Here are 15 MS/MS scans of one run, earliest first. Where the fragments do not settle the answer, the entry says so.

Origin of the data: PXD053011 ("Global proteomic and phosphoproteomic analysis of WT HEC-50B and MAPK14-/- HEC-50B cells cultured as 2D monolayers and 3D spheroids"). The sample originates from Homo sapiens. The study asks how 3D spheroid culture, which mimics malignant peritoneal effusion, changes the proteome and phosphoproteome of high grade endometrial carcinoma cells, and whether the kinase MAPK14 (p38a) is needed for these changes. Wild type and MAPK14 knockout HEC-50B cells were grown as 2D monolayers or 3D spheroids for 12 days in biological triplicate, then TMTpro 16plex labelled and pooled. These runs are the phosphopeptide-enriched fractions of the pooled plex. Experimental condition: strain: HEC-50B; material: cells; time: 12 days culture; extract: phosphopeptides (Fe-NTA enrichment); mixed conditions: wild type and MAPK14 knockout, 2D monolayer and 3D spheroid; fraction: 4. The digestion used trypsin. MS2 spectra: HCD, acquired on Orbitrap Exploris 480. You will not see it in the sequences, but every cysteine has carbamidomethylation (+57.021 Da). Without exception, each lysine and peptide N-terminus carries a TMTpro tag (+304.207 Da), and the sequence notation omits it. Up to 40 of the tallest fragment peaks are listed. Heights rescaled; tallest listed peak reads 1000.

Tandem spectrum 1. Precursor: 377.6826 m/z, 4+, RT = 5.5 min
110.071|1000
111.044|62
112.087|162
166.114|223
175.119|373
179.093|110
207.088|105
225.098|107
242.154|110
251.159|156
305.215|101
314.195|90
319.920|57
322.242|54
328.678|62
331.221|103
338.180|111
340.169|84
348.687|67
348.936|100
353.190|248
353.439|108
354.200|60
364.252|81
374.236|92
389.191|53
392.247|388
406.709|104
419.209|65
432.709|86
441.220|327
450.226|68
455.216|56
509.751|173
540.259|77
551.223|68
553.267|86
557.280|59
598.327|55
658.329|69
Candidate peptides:
1) SHS[Phospho]HTQDRR [95%]
Formula: C51[13C]7H96N21[15N]2O22P | Mass error: -0.0 ppm | Intensity explained: 69% | Protein: Storkhead-box protein 2 (STOX2, Q9P2F5)
Peak labels: 110.071 imm(H) | 112.087 imm(R-NH3) | 166.114 y2²⁺ | 175.119 y1 | 305.215 cleaved tag | 314.195 y2-NH3 | 331.221 y2 | 338.180 y5²⁺ | 353.190 precursor-H3PO4⁴⁺ | 353.439 precursor-H3PO4⁴⁺ 13C | 364.252 a1 | 392.247 b1 | 406.709 y6²⁺ | 441.220 y7-H3PO4²⁺ | 509.751 y8-H3PO4²⁺ | 540.259 b7-H3PO4²⁺ | 557.280 y4-NH3 | 598.327 b3-H3PO4 | 658.329 y5-NH3

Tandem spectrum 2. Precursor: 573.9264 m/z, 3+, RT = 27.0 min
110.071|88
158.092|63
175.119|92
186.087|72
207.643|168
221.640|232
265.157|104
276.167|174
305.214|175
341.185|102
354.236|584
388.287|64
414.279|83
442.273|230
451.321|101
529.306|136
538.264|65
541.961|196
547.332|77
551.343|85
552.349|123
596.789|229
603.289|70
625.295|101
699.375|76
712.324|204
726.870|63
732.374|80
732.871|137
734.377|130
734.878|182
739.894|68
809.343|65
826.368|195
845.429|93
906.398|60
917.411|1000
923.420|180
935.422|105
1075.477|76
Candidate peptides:
1) HSST[Phospho]PNSSEFSR [60%]
2) HSS[Phospho]TPNSSEFSR [35%]
The fragments leave the site open.
Protein: Protein SREK1IP1 (SREK1IP1, Q8N9Q2)
Peak labels, assuming the first: 110.071 imm(H) | 158.092 y1-NH3 | 175.119 y1 | 221.640 b1²⁺ | 265.157 b2²⁺ | 305.214 cleaved tag | 414.279 a1 | 442.273 b1 | 529.306 b2 | 538.264 y4 | 625.295 y5 | 699.375 b4-H3PO4 | 712.324 y6 | 809.343 y7-NH3 | 826.368 y7 | 906.398 y8-NH3 | 923.420 y8

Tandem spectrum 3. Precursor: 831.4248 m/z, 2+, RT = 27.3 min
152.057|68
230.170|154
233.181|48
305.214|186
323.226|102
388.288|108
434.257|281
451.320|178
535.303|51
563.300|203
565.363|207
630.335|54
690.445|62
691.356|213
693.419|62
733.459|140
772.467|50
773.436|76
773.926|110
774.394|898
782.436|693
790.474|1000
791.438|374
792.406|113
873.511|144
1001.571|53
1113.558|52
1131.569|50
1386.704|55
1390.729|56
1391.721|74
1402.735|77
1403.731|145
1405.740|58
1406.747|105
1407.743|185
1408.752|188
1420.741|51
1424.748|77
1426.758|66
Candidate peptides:
1) EEQT[Phospho]PQNK [99%]
Formula: C55[13C]14H115N14[15N]4O26P | Mass error: +1.9 ppm | Intensity explained: 62% | Protein: L-lactate dehydrogenase A chain (LDHA, P00338)
Peak labels: 305.214 cleaved tag | 434.257 b1 | 451.320 y1 | 535.303 a2 | 563.300 b2 | 565.363 y2 | 691.356 b3 | 693.419 y3 | 772.467 y4-H2O | 774.394 b4-H3PO4 | 782.436 precursor-H3PO4²⁺ | 790.474 y4 | 873.511 y5-H3PO4 | 1001.571 y6-H3PO4 | 1113.558 b7-H3PO4

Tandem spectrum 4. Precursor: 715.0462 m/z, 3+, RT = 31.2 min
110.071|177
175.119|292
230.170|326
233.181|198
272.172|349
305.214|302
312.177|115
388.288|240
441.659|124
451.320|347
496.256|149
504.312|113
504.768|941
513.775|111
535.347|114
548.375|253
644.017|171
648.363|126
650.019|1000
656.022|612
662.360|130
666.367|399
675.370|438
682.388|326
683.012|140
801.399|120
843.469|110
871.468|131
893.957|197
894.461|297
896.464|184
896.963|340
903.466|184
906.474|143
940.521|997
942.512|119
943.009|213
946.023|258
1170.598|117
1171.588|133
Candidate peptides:
1) GGAASGS[Phospho]DSADKK [45%]
2) GGAASGSDS[Phospho]ADKK [40%]
3) GGAAS[Phospho]GSDSADKK [5%]
The fragments leave the site open.
Protein: Peptidyl-prolyl cis-trans isomerase NIMA-interacting 4 (PIN4, Q9Y237)
Peak labels, assuming the first: 305.214 cleaved tag | 451.320 y1 | 535.347 y4²⁺ | 648.363 b5 | 682.388 precursor-H3PO4³⁺

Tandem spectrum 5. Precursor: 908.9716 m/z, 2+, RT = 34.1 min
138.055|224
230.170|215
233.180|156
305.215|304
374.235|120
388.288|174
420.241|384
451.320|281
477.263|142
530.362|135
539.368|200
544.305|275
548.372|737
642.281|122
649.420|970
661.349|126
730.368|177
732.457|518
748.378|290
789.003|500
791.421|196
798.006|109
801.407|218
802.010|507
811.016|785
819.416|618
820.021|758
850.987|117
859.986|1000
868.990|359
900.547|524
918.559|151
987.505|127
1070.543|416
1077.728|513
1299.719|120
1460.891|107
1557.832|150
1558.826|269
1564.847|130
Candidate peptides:
1) DGPSSAPAT[Phospho]PTK [98%]
Formula: C63[13C]14H128N15[15N]4O28P | Mass error: +1.2 ppm | Intensity explained: 48% | Protein: Deubiquitinating protein VCPIP1 (VCPIP1, Q96JH7)
Peak labels: 305.215 cleaved tag | 420.241 b1 | 451.320 y1 | 477.263 b2 | 649.420 y3 | 661.349 b4 | 730.368 b5-H2O | 732.457 y4-H3PO4 | 748.378 b5 | 791.421 a6 | 801.407 b6-H2O | 819.416 b6 | 859.986 precursor-H3PO4²⁺ | 900.547 y6-H3PO4 | 987.505 b8 | 1070.543 b9-H3PO4 | 1299.719 y11-H3PO4

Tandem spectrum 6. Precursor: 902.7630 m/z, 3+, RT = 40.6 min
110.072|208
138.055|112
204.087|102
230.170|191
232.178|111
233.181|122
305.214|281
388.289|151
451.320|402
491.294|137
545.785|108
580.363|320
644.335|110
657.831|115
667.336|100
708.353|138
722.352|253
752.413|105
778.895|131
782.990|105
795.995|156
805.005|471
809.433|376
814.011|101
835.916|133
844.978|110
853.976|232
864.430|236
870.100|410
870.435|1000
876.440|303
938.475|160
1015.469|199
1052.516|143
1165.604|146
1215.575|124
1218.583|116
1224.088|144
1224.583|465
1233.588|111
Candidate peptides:
1) WS[Phospho]TRGSESHELNEGGDEK [45%]
2) WSTRGS[Phospho]ESHELNEGGDEK [30%]
3) WST[Phospho]RGSESHELNEGGDEK [20%]
The fragments leave the site open.
Protein: F-actin-uncapping protein LRRC16A (CARMIL1, Q5VZK9)
Peak labels, assuming the first: 110.072 imm(H) | 305.214 cleaved tag | 451.320 y1 | 491.294 b1 | 545.785 b7-H3PO4²⁺ | 580.363 y2 | 657.831 b9-H3PO4²⁺ | 722.352 b10-H3PO4²⁺ | 752.413 y4 | 778.895 b11-H3PO4²⁺ | 809.433 y5 | 835.916 b12-H3PO4²⁺ | 870.100 precursor-H3PO4³⁺ | 870.435 precursor-H3PO4³⁺ 13C | 938.475 y6 | 1052.516 y7 | 1165.604 y8

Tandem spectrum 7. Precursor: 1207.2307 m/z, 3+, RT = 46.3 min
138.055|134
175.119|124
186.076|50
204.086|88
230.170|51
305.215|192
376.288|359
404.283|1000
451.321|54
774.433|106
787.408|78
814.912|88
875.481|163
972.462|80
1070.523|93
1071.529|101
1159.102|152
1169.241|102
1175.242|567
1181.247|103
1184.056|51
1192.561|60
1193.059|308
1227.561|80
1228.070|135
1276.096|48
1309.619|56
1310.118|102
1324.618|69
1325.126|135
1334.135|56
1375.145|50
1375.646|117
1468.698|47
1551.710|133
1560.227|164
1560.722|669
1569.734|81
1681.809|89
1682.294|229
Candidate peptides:
1) VPSGETPPS[Phospho]PSQEGEEGSGLSRPGEAGLGGQER [55%]
Peak labels: 175.119 y1 | 305.215 cleaved tag | 376.288 a1 | 404.283 b1 | 774.433 b5 | 787.408 y8 | 875.481 b6 | 1070.523 y11 | 1071.529 y11 13C | 1184.056 y24-NH3²⁺ | 1192.561 y24²⁺

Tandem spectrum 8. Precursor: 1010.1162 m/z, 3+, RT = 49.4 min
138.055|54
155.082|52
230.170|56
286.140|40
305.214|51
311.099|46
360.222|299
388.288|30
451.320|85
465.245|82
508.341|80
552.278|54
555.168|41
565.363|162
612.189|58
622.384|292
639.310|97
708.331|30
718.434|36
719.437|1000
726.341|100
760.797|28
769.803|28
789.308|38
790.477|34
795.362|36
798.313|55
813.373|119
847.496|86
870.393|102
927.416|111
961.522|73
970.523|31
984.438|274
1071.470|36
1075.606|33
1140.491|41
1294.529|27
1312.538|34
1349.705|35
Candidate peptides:
1) CSSSSGGGSS[Phospho]GDEDGLELDGAPGGGK [95%]
Formula: C105[13C]14H193N30[15N]4O53PS | Mass error: +0.2 ppm | Intensity explained: 84% | Protein: Protein RCC2 (RCC2, Q9P258)
Peak labels: 155.082 int(PG) | 286.140 int(DGL) | 305.214 cleaved tag | 360.222 y5²⁺ | 451.320 y1 | 465.245 b1 | 508.341 y2 | 552.278 b2 | 565.363 y3 | 622.384 y4 | 639.310 b3 | 708.331 b4-H2O | 719.437 y5 | 726.341 b4 | 790.477 y6 | 795.362 b5-H2O | 813.373 b5 | 847.496 y7 | 870.393 b6 | 927.416 b7 | 984.438 b8 | 1071.470 b9 | 1075.606 y9 | 1140.491 b10-H3PO4 | 1312.538 b12-H3PO4

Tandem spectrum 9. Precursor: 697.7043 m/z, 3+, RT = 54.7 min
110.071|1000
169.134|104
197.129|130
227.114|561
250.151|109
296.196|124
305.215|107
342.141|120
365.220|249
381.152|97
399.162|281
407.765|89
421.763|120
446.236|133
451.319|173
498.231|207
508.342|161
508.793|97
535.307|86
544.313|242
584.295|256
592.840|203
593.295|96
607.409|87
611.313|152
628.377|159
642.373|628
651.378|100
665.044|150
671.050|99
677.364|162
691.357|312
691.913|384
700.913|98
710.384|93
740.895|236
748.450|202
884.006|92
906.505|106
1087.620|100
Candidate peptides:
1) QRAS[Phospho]LSSAPVVLVGDHA [98%]
Formula: C81[13C]7H149N24[15N]2O30P | Mass error: +3.1 ppm | Intensity explained: 82% | Protein: MAP kinase-interacting serine/threonine-protein kinase 2 (MKNK2, Q9HBH9)
Peak labels: 110.071 imm(H) | 169.134 int(PV-CO) | 197.129 int(PV) | 227.114 y2 | 296.196 int(PVV) | 305.215 cleaved tag | 342.141 y3 | 365.220 b4-H3PO4²⁺ | 381.152 y4-H2O | 399.162 y4 | 421.763 b5-H3PO4²⁺ | 498.231 y5 | 508.793 b7-H3PO4²⁺ | 544.313 b8-H3PO4²⁺ | 584.295 b8-H2O²⁺ | 592.840 b9-H3PO4²⁺ | 593.295 b8²⁺ | 611.313 y6 | 642.373 b10-H3PO4²⁺ | 665.044 precursor-H3PO4³⁺ | 691.357 b10²⁺ | 691.913 b11-H3PO4²⁺ | 710.384 y7 | 740.895 b11²⁺ | 748.450 b12-H3PO4²⁺ | 884.006 b15-H3PO4²⁺ | 906.505 y9 | 1087.620 b8-H3PO4

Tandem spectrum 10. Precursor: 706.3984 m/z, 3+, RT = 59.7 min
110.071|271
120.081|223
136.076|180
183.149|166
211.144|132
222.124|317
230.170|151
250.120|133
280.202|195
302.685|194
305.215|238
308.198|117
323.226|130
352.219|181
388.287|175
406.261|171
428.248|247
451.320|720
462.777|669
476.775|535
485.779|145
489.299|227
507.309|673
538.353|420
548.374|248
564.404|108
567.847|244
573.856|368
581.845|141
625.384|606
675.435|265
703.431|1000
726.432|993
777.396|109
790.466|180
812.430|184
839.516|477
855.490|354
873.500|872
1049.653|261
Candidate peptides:
1) TTPVST[Phospho]PPLLTSSK [98%]
Formula: C79[13C]14H160N17[15N]4O31P | Mass error: +2.6 ppm | Intensity explained: 61% | Protein: Nuclear receptor-interacting protein 1 (NRIP1, P48552)
Peak labels: 183.149 int(PL-CO) | 211.144 int(PL) | 305.215 cleaved tag | 308.198 int(PPL) | 406.261 b1 | 451.320 y1 | 489.299 b2-H2O | 507.309 b2 | 538.353 y2 | 573.856 y8²⁺ | 625.384 y3 | 675.435 a4 | 703.431 b4 | 726.432 y4 | 790.466 b5 | 839.516 y5 | 873.500 b6-H3PO4 | 1049.653 y7

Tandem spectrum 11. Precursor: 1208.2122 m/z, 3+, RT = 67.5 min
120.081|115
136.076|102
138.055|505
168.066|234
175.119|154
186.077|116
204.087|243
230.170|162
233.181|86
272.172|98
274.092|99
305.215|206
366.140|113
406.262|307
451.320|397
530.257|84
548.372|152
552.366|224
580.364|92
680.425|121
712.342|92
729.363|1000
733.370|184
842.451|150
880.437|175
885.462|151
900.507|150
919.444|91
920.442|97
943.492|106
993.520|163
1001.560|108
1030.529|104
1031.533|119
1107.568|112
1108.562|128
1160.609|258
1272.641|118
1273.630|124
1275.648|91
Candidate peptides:
1) TPDDFLNS[Phospho]VDEMDTGDTINQSTLPSQQNR [75%]
2) TPDDFLNSVDEMDT[Phospho]GDTINQSTLPSQQNR [10%]
3) TPDDFLNSVDEMDTGDT[Phospho]INQSTLPSQQNR [5%]
The fragments leave the site open.
Protein: Transcriptional coactivator YAP1 (YAP1, P46937)
Peak labels, assuming the first: 120.081 imm(F) | 175.119 y1 | 305.215 cleaved tag | 406.262 b1 | 712.342 y6-NH3 | 729.363 y6 | 733.370 b4 | 842.451 y7 | 880.437 b5 | 943.492 y8 | 993.520 b6 | 1030.529 y9 | 1031.533 y9 13C | 1107.568 b7 | 1108.562 b7 13C | 1275.648 b9-H3PO4

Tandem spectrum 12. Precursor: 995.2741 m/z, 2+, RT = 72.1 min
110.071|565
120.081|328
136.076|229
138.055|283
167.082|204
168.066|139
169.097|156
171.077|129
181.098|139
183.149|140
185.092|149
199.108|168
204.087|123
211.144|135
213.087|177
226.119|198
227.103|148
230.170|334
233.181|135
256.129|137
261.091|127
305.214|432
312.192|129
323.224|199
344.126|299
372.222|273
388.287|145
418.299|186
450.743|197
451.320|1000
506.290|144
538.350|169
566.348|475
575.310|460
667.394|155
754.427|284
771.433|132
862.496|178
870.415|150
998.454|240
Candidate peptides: unassigned

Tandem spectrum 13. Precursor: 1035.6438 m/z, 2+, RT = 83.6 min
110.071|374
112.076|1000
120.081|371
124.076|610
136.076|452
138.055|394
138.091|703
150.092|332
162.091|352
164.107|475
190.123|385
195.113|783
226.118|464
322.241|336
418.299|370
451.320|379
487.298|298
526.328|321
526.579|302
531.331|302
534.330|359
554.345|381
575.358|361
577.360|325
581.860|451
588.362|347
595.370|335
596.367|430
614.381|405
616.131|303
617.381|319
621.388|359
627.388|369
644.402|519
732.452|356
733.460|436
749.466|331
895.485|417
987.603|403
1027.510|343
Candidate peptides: no reliable match

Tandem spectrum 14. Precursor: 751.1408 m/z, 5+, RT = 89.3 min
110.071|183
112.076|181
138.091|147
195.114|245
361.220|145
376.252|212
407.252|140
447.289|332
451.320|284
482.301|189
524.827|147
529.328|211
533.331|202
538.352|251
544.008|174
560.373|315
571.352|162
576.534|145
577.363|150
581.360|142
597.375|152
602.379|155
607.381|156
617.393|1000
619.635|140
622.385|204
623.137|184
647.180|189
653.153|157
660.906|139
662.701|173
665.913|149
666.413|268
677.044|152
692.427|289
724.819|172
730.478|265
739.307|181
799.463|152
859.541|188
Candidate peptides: no confident match

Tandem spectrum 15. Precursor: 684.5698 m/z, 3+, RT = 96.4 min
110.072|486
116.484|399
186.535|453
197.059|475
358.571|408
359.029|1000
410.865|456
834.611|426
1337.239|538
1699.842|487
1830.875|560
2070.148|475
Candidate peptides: no confident match